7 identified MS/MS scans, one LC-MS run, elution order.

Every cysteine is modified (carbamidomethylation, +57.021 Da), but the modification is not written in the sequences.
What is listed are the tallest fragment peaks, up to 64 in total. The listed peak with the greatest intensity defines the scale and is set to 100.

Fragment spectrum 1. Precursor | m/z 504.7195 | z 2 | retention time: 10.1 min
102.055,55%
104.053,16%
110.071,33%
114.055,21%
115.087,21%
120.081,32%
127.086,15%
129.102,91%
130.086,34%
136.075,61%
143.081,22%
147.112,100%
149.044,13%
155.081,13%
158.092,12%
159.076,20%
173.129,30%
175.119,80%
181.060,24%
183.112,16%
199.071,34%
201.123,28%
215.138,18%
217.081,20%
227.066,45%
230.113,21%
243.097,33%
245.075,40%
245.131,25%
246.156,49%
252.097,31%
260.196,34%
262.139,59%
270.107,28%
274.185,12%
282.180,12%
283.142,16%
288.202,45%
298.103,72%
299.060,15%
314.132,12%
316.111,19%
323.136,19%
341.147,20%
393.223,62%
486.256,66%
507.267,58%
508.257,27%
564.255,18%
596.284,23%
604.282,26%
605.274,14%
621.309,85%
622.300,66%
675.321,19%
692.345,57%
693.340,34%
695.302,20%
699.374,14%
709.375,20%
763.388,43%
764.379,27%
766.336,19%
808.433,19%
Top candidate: [Acetyl]-AEAMNSSEK
Chance of being right: 0.90
PTMs: acetylation on the N-terminus
Peak labels:
* 147.112 = y1+ +K
* 564.255 = y5+
* 695.302 = y6+ +M
* 766.336 = y7+ +A
* 114.055 = b1+ +[Acetyl]-A
* 243.097 = b2+ +E
* 314.132 = b3+ +A
* 129.102 = y1-H2O+
* 130.086 = y1-NH3+
* 102.055 = imm(E)
* 104.053 = imm(M)
Probably co-isolated: EDAANNFAR/2 at m/z 504.23, with y1+ 175.119, b2+ 245.075, y2+ 246.156, b3+ 316.111, y3+ 393.223, y4+ 507.267, y5+ 621.309, y6+ 692.345, y7+ 763.388

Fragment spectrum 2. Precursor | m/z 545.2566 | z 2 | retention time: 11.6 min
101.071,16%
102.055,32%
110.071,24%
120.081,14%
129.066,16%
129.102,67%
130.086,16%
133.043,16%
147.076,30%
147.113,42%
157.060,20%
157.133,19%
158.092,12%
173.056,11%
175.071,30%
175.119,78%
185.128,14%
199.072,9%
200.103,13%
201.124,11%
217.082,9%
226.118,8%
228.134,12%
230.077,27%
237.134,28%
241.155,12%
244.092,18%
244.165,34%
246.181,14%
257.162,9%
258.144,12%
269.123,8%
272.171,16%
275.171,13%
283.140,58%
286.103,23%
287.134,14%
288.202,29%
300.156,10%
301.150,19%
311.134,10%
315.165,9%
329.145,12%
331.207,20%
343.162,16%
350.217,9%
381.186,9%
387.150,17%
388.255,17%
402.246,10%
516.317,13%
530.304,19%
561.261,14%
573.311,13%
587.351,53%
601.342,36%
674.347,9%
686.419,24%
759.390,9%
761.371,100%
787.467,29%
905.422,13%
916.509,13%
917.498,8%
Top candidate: GDGVCAQNLR
Chance of being right: 0.99
PTMs: only the fixed ones
Peak labels:
* 175.119 = y1+ +R
* 288.202 = y2+ +L
* 402.246 = y3+ +N
* 530.304 = y4+ +Q
* 601.342 = y5+ +A
* 761.371 = y6+ +C
* 381.186 = y6++
* 173.056 = b2+ +GD
* 230.077 = b3+ +G
* 329.145 = b4+ +V
* 158.092 = y1-NH3+
* 311.134 = b4-H2O+
* 301.150 = a4+
* 101.071 = imm(Q)
* 133.043 = imm(C(cam))

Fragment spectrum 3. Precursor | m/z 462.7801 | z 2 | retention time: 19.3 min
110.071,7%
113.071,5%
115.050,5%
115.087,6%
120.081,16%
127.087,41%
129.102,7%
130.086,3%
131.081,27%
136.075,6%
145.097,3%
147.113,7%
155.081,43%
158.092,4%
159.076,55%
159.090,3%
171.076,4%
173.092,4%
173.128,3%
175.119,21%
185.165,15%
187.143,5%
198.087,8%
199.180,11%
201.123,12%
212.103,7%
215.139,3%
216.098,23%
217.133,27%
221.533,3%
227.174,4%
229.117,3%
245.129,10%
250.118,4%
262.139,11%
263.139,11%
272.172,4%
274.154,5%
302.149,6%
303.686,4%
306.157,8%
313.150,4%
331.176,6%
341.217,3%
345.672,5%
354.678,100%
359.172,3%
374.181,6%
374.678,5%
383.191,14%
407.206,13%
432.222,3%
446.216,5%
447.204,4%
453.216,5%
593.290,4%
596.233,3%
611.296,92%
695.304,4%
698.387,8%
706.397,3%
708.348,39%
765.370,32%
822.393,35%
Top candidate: LIVTPEPR
Chance of being right: 0.85
PTMs: none
Peak labels:
* 175.119 = y1+ +R
* 272.172 = y2+ +P
* 698.387 = y6+
* 227.174 = b2+ +LI
* 158.092 = y1-NH3+
* 199.180 = a2+
Probably co-isolated: TGGPFGTMR/2 at m/z 462.22, with b2+ 159.076, b3+ 216.098, y2+ 306.157, b4+ 313.150, y3+ 407.206, y5+ 611.296, y6+ 708.348, y7+ 765.370, y8+ 822.393

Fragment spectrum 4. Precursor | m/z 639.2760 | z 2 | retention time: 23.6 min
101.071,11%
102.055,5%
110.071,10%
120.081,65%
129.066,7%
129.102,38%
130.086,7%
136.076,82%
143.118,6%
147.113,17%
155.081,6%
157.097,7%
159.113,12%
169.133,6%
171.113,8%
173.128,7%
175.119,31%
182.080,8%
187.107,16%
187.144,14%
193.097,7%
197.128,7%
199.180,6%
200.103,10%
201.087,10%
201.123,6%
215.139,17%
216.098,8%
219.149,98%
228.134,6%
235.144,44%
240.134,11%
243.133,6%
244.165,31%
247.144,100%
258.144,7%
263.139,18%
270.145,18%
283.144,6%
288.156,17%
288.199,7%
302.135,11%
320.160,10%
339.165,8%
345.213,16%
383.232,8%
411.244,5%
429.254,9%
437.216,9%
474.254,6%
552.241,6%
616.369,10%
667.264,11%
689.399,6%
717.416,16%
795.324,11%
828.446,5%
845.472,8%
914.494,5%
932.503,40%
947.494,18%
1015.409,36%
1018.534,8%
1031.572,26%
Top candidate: VYGYQDDFDR
Chance of being right: 0.99
PTMs: none
Peak labels:
* 175.119 = y1+ +R
* 437.216 = y3+ +FD
* 552.241 = y4+ +D
* 667.264 = y5+ +D
* 795.324 = y6+ +Q
* 1015.409 = y8+ +GY
* 263.139 = b2+ +VY
* 320.160 = b3+ +G
* 235.144 = a2+
* 101.071 = imm(Q)
* 120.081 = imm(F)
* 136.076 = imm(Y)

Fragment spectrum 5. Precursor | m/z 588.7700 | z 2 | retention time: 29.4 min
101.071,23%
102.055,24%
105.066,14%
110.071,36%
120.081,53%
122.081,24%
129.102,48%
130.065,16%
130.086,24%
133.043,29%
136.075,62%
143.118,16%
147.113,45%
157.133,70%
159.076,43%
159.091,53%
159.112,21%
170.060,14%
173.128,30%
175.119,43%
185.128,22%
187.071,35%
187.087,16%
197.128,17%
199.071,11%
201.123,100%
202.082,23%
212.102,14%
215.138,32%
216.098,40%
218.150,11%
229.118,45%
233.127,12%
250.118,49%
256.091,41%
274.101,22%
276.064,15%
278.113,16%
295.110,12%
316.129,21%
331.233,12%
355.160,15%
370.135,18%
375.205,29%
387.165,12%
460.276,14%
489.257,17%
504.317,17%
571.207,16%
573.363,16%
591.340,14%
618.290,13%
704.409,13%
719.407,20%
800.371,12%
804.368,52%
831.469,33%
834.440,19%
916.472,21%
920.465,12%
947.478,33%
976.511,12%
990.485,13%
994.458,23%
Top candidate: DASVWENPMK
Chance of being right: 0.99
PTMs: none
Peak labels:
* 147.113 = y1+ +K
* 375.205 = y3+ +PM
* 618.290 = y5+ +EN
* 804.368 = y6+ +W
* 187.071 = b2+ +DA
* 274.101 = b3+ +S
* 129.102 = y1-H2O+
* 130.086 = y1-NH3+
* 256.091 = b3-H2O+
* 355.160 = b4-H2O+
* 159.076 = a2+
* 102.055 = imm(E)
* 159.091 = imm(W)
Probably co-isolated: VEDCVIELAK/2 at m/z 588.30, with y2+ 218.150, b2+ 229.118, y3+ 331.233, y4+ 460.276, y5+ 573.363, y8+ 947.478

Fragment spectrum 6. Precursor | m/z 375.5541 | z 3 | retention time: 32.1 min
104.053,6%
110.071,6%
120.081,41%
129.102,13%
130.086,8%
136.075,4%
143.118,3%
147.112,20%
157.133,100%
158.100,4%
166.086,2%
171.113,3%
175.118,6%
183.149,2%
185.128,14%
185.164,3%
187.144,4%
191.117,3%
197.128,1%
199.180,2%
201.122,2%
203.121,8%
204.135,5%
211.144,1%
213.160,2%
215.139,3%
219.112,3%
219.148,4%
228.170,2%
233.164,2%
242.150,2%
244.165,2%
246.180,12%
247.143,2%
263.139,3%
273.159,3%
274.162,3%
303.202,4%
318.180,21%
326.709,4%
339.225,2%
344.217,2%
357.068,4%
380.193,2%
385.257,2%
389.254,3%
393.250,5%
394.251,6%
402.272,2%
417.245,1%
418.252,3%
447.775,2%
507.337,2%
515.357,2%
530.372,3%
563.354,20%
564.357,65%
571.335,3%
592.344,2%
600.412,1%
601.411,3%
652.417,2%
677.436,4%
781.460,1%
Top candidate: MVLEHLVVGK
Chance of being right: 0.90
PTMs: none
Peak labels:
* 147.112 = y1+ +K
* 204.135 = y2+ +G
* 303.202 = y3+ +V
* 402.272 = y4+ +V
* 515.357 = y5+ +L
* 652.417 = y6+ +H
* 326.709 = y6++
* 781.460 = y7+ +E
* 447.775 = y8++ +L
* 129.102 = y1-H2O+
* 130.086 = y1-NH3+
* 203.121 = a2+
* 104.053 = imm(M)
* 110.071 = imm(H)

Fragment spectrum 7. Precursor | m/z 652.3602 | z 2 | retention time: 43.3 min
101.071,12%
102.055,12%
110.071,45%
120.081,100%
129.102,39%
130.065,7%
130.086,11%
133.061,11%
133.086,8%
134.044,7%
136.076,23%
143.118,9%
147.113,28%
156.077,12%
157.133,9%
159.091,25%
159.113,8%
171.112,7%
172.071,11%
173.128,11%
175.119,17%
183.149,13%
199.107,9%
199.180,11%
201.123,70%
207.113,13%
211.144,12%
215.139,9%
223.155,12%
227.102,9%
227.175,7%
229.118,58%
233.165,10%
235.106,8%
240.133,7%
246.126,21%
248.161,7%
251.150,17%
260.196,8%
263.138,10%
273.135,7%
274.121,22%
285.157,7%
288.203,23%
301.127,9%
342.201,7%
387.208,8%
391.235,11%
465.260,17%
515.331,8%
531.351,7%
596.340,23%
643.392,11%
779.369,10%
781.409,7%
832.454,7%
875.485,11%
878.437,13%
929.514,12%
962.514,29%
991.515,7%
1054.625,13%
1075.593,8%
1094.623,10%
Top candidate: DLLSNTETGLLK
Chance of being right: 0.99
PTMs: none; Species: Arabidopsis thaliana
Peak labels:
* 147.113 = y1+ +K
* 260.196 = y2+ +L
* 531.351 = y5+ +TGL
* 875.485 = y8+ +NTE
* 962.514 = y9+ +S
* 1075.593 = y10+ +L
* 229.118 = b2+ +DL
* 342.201 = b3+ +L
* 129.102 = y1-H2O+
* 130.086 = y1-NH3+
* 201.123 = a2+
* 102.055 = imm(E)

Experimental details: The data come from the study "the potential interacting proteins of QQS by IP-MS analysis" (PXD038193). Species: Arabidopsis thaliana. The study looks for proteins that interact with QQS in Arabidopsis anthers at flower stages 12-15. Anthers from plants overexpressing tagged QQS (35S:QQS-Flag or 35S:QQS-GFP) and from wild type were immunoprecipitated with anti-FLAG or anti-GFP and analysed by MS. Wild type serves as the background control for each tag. The sample: material: anthers; time: flower stage 12-15; genotype: QQS overexpression (35S:QQS-Flag); extract: anti-FLAG immunoprecipitation. Proteins were subjected to digestion with trypsin. Mass spectrometer LTQ, fragmentation HCD.